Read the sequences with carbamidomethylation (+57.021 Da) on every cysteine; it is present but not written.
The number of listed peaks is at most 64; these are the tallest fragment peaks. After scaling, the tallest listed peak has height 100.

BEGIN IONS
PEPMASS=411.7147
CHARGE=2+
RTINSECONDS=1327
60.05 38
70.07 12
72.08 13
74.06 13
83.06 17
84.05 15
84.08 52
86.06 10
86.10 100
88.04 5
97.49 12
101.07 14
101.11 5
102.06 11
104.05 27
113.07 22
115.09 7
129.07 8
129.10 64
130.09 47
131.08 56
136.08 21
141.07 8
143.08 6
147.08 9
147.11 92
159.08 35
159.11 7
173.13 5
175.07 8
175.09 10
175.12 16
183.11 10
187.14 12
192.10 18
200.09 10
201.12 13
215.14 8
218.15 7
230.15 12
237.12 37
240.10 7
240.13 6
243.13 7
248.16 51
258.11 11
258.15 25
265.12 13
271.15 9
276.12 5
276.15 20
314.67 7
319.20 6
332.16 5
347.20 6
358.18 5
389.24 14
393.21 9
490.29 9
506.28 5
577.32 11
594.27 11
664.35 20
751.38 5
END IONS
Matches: {"ASSSTLEK": 0.99}
PTMs: none; Formula: C33H59N9O15; Calculated mass: 821.4131 Da; Matched intensity: 57%; Bonds covered: 7 of 7; Measured neutral mass: 821.415 Da; Order taken from the database: none
Assigned peaks: 60.05 = imm(S) | 74.06 = imm(T) | 84.05 = imm(E-H2O) | 84.08 = imm(K-NH3) | 86.10 = imm(L/I) | 101.11 = imm(K) | 102.06 = imm(E) | 129.10 = y1-H2O | 130.09 = y1-NH3 | 131.08 = a2 | 141.07 = b2-H2O | 147.11 = y1 | 159.08 = b2 | 258.11 = int(SST-H2O) | 258.15 = y2-H2O | 276.12 = int(SST) | 276.15 = y2 | 389.24 = y3 | 490.29 = y4 | 577.32 = y5 | 664.35 = y6 | 751.38 = y7

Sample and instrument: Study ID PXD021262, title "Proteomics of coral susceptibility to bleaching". Sample details: organism: Montipora capitata; material: coral tissue and skeletal matrix. The peptides come from proteins digested with trypsin. Recorded with HCD fragmentation (instrument: Q Exactive).